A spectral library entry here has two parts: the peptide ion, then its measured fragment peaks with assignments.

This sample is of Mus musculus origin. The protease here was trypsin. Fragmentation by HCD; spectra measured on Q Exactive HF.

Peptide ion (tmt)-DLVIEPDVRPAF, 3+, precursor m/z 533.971
-----
* 102.055  1965 imm. E
* 112.087  314 imm. R-NH3
* 115.087  182
* 120.081  934 imm. F
* 141.102  486 internal-PA-CO
* 157.108  132
* 166.086  326 y1
* 169.097  842 internal-PA
* 175.119  171
* 181.097  195
* 185.092  436 internal-PD-CO
* 185.103  154
* 187.108  465 internal-DV-CO
* 197.128  149
* 209.092  304
* 213.087  936 internal-PD
* 214.155  109
* 215.102  153 internal-DV
* 215.139  284 internal-IE-CO
* 230.170  589 cleaved tag
* 237.123  237 y2
* 239.150  1870
* 243.134  207 internal-IE
* 248.181  105
* 256.177  967 internal-VR
* 273.212  263
* 301.881  272
* 301.892  150
* 312.155  276 internal-PDV
* 324.118  216
* 326.182  138
* 334.176  1321 y3
* 343.209  103
* 343.254  117
* 344.193  206
* 345.197  3955 b1
* 354.177  132
* 371.203  347 internal-DVR
* 376.276  280
* 395.192  138
* 396.272  204
* 401.216  394 y7 2+
* 424.266  239 internal-VRPA
* 426.235  111
* 430.286  1758 a2
* 440.261  141
* 442.277  765
* 451.230  428
* 457.278  327
* 457.297  159
* 458.281  7754 b2
* 468.256  674 internal-PDVR
* 473.250  482 y4-NH3
* 490.277  631 y4
* 529.355  1798 a3
* 539.338  105 b3-H2O
* 556.345  374
* 556.366  104
* 557.306  207
* 557.349  10000 b3
* 579.288  293
* 587.324  372
* 589.345  6602 y5
* 608.351  112
* 636.345  132 internal-PDVRPA
* 642.438  404 a4
* 644.361  108
* 654.357  293
* 670.434  2356 b4
* 687.346  119 y6-NH3
* 704.373  2192 y6
* 718.364  296
* 719.383  109
* 789.400  193
* 799.476  463 b5
* 801.425  2101 y7
* 866.408  111
* 912.456  482 y8-H2O
* 930.466  218 y8
-----
How sure: high

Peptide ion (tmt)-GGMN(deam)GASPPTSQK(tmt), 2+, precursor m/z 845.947
-----
* 104.208  190
* 104.632  232
* 111.055  218
* 122.853  197
* 139.625  192
* 148.094  187
* 155.307  185
* 160.980  195
* 168.084  198
* 171.077  294
* 172.594  181
* 173.150  415
* 175.119  264
* 175.156  198
* 176.160  351
* 184.395  206
* 186.153  444
* 186.892  224
* 188.160  445
* 188.565  196
* 190.361  241
* 219.876  192
* 230.170  5226 cleaved tag
* 248.181  549
* 259.197  312 a1
* 264.134  213
* 287.191  876 b1
* 296.160  243 internal-PPT
* 301.882  3153
* 301.893  716
* 313.244  202
* 316.217  215 a2
* 344.213  1120 b2
* 376.275  2299 y1
* 399.255  287
* 400.218  218
* 403.408  258
* 425.866  226
* 447.258  1824 a3
* 475.253  1651 b3
* 481.943  229
* 487.307  282 y2-NH3
* 492.260  214
* 492.280  501
* 493.263  1371
* 504.334  989 y2
* 511.251  594 internal-PPTSQ
* 518.296  551
* 529.261  594
* 529.869  220
* 568.440  220
* 580.271  264
* 589.279  248
* 590.280  10000 b4
* 591.366  1753 y3
* 647.303  1395 b5
* 657.357  343
* 664.115  209
* 690.347  1053 a6
* 692.415  336 y4
* 693.163  342
* 718.339  1662 b6
* 729.390  818
* 731.402  1372
* 777.377  1714 a7
* 787.360  1083 b7-H2O
* 789.467  2057 y5
* 805.370  3261 b7
* 836.941  318 prec-H2O 2+
* 840.422  355
* 868.507  489 y6-H2O
* 886.519  6324 y6
* 946.497  283
* 973.550  1827 y7
* 1044.592  282 y8
* 1083.594  260 y9-H2O
* 1100.523  376 b10
* 1101.608  3623 y9
* 1216.633  617 y10
* 1315.611  308 b12
* 1444.989  263
* 1461.722  284
* 1518.753  249
* 1533.751  665
* 1535.766  1140
* 1537.314  280
-----
How sure: high

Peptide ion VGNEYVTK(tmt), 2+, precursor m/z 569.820
-----
* 102.055  331 imm. E
* 136.076  1360 imm. Y
* 138.091  117
* 155.045  638
* 157.097  1037 b2
* 172.072  1417 internal-GN
* 173.150  169
* 176.160  102
* 185.056  231
* 188.160  102
* 190.123  392
* 199.071  297
* 201.123  155 internal-VT
* 208.187  281
* 216.098  657 internal-NE-CO
* 223.108  126
* 226.082  892 internal-NE-H2O
* 226.119  286
* 230.170  2321 cleaved tag
* 235.144  665 internal-YV-CO
* 241.118  113
* 243.145  178 a3
* 244.093  1206 internal-NE
* 247.108  357
* 247.144  198
* 254.113  131 b3-NH3
* 256.093  231
* 263.139  269 internal-YV
* 265.118  531 internal-EY-CO
* 266.077  126
* 271.140  1726 b3
* 272.124  160
* 273.119  153
* 275.102  154 internal-EY-H2O
* 275.139  448
* 283.104  134 internal-GNE-H2O
* 284.088  1158
* 293.113  453 internal-EY
* 301.114  1409 internal-GNE
* 301.890  168
* 327.098  114
* 330.271  117
* 337.150  252
* 338.134  144
* 343.140  144
* 344.124  326
* 345.108  207
* 355.161  767
* 362.134  189
* 372.188  336 a4
* 374.171  157
* 376.276  3701 y1
* 382.172  121 b4-H2O
* 383.156  305 b4-NH3
* 389.146  244 internal-NEY-H2O
* 389.182  281
* 390.129  145
* 400.183  612 b4
* 401.146  946
* 407.156  525 internal-NEY
* 419.156  1531
* 429.141  107
* 433.297  327
* 436.183  117
* 447.151  444
* 454.230  125
* 459.313  319 y2-H2O
* 464.177  182 internal-GNEY
* 476.320  177
* 477.323  10000 y2
* 487.309  163
* 490.230  126
* 500.214  197
* 501.198  109
* 518.225  1090
* 528.209  115
* 532.365  157
* 546.219  125 b5-NH3
* 558.381  387 y3-H2O
* 576.392  6519 y3
* 586.376  153
* 721.445  141 y4-H2O
* 739.456  3198 y4
* 850.488  335 y5-H2O
* 868.498  482 y5
* 878.481  117
* 1022.538  110 y7-NH3
* 1039.563  142 y7
-----
How sure: high

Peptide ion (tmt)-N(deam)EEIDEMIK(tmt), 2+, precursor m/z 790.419
-----
* 100.097  220
* 100.103  158
* 101.071  273
* 102.055  341 imm. E
* 104.053  192 imm. M
* 110.072  1304
* 120.081  521
* 136.076  405
* 155.126  172
* 156.123  186
* 158.092  207
* 158.130  266
* 158.136  238
* 173.150  739
* 175.119  641
* 175.156  471
* 176.160  651
* 185.092  241
* 186.153  671
* 188.160  1022
* 201.123  184 internal-ID-CO
* 213.087  161
* 217.082  202 internal-DE-CO
* 221.160  209
* 229.118  196 internal-ID
* 229.167  347
* 230.170  10000 cleaved tag
* 240.134  178
* 245.077  775 internal-DE
* 247.197  191
* 248.181  3630
* 255.145  352
* 259.092  234 internal-EE
* 273.072  213
* 273.212  2063
* 301.882  439
* 301.892  162
* 313.243  216
* 330.270  180
* 331.218  227
* 331.254  207
* 344.194  209
* 345.197  8991 b1
* 358.161  239 internal-EID
* 359.213  318
* 359.249  201 y1-NH3
* 374.119  288
* 376.117  181 internal-DEM
* 376.276  6099 y1
* 446.245  214 a2
* 469.193  242
* 474.240  1076 b2
* 475.344  449
* 487.203  256 internal-EEID
* 489.360  1933 y2
* 505.318  320
* 574.304  268
* 575.287  715 a3
* 588.282  381
* 603.282  1820 b3
* 616.246  239
* 620.400  1446 y3
* 633.376  231
* 688.370  407 a4
* 703.347  331
* 704.413  527
* 716.366  691 b4
* 731.433  371 y4-H2O
* 735.351  160
* 749.443  2214 y4
* 759.408  175
* 781.412  301 prec-H2O 2+
* 819.441  282
* 831.393  2818 b5
* 834.419  159
* 864.469  956 y5
* 932.441  507 a6
* 960.435  2436 b6
* 977.554  530 y6
* 993.464  359
* 1060.499  314
* 1063.480  569 a7
* 1078.520  159
* 1081.464  164
* 1091.476  1675 b7
* 1106.594  365 y7
* 1109.458  186
* 1158.585  170
* 1176.563  204 a8
* 1204.563  583 b8
* 1209.505  166
* 1217.627  392 y8-H2O
* 1222.535  292
* 1235.639  1963 y8
* 1350.666  552
* 1405.684  181
* 1421.703  362
* 1422.702  1091
* 1423.609  251
* 1424.711  798
-----
How sure: high

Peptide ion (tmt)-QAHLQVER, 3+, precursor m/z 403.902
-----
* 101.071  329 imm. Q
* 102.055  399 imm. E
* 110.072  10000 imm. H
* 112.087  405 imm. R-NH3
* 113.071  108
* 115.087  338
* 116.071  656
* 120.081  122
* 144.102  143
* 154.061  255
* 158.092  716 y1-NH3
* 170.121  219
* 172.072  124
* 173.150  356
* 175.119  3420 y1
* 175.156  156
* 176.160  220
* 181.108  433 internal-AH-CO
* 182.129  230
* 183.113  612
* 186.153  124
* 188.160  177
* 200.139  479 internal-QV-CO
* 201.124  133 internal-VE-CO
* 203.103  144
* 207.981  158
* 207.986  438
* 209.103  184 internal-AH
* 210.124  206
* 211.108  203 internal-VE-H2O
* 223.156  173 internal-HL-CO
* 225.124  137
* 226.119  142
* 227.103  153
* 228.134  171 internal-QV
* 229.118  321 internal-VE
* 230.170  2455 cleaved tag
* 231.098  101
* 242.150  843 internal-LQ
* 244.129  117
* 247.197  308
* 248.181  407
* 251.151  127 internal-HL
* 252.098  137
* 257.143  179 y4-H2O 2+
* 260.663  108
* 261.155  278
* 261.671  140
* 269.124  675
* 269.167  162
* 269.660  118
* 269.668  4324
* 283.666  1094 b3 2+
* 286.151  147 y2-H2O
* 287.135  709 y2-NH3
* 301.886  445
* 304.161  564 y2
* 330.234  927 a1
* 339.234  114
* 340.208  148 b4 2+
* 341.219  210 internal-LQV
* 357.176  109 internal-QVE
* 357.225  362
* 357.245  126
* 358.229  4871 b1
* 361.198  105
* 367.229  704
* 376.276  421
* 386.203  362 y3-NH3
* 391.220  124 y6 2+
* 401.271  1530 a2
* 428.262  378
* 429.266  5718 b2
* 463.308  175
* 475.344  103
* 480.314  111
* 481.317  125
* 496.251  155
* 513.278  677 y4-H2O
* 514.262  1134 y4-NH3
* 526.326  348
* 527.831  199
* 531.289  2097 y4
* 538.330  1192 a3
* 542.257  133
* 566.325  1716 b3
* 576.392  133
* 609.335  350
* 644.373  2025 y5
* 679.410  172 b4
* 781.432  231 y6
* 852.468  247 y7
* 894.519  122
-----
How sure: high

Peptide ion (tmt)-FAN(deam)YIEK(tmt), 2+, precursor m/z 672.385
-----
* 100.097  169
* 100.103  111
* 101.071  147
* 102.055  189 imm. E
* 110.072  1448
* 120.081  440 imm. F
* 136.076  790 imm. Y
* 156.077  119
* 156.123  142
* 158.092  138
* 158.136  105
* 159.092  109
* 173.150  649
* 175.119  746
* 175.156  339
* 176.160  409
* 186.153  556
* 188.160  587
* 209.140  125
* 219.153  113
* 221.160  122
* 229.167  227
* 230.170  10000 cleaved tag
* 237.135  123
* 248.181  670
* 249.160  105
* 251.103  204 internal-N(deam)Y-CO
* 255.145  345
* 273.212  177
* 279.098  141 internal-N(deam)Y
* 288.203  516
* 301.129  106
* 301.883  536
* 313.243  201
* 315.259  251
* 322.140  156
* 330.270  112
* 343.254  382
* 345.197  353
* 349.244  1489 a1
* 376.254  141
* 376.276  3049 y1
* 377.238  2756 b1
* 389.241  121
* 416.235  107
* 417.237  120
* 420.281  648 a2
* 433.297  103
* 435.224  122
* 448.276  1790 b2
* 456.338  222
* 457.297  108
* 463.307  115
* 465.302  264
* 466.286  1015
* 473.256  147
* 474.260  232
* 487.308  329 y2-H2O
* 489.359  119
* 491.318  515
* 505.318  1932 y2
* 517.297  124
* 546.272  215 b3-NH3
* 562.300  144
* 563.303  8354 b3
* 571.313  107
* 601.340  127
* 618.402  1166 y3
* 624.341  152
* 626.349  140
* 627.347  154
* 644.382  121
* 698.371  242 a4
* 726.366  1455 b4
* 728.414  163
* 756.409  406
* 781.466  5127 y4
* 797.387  102
* 807.445  109
* 811.454  160 a5
* 839.451  305 b5
* 850.487  159
* 878.480  105 y5-H2O
* 879.465  190 y5-NH3
* 896.492  1204 y5
* 926.513  242
* 937.445  254
* 940.499  110 a6
* 955.454  181
* 967.530  683 y6
* 968.487  315 b6
* 986.502  186
* 1008.482  147
* 1026.492  169
* 1114.601  188
* 1171.624  128
* 1185.636  250
* 1186.635  790
* 1188.645  517
* 1189.644  798
-----
How sure: high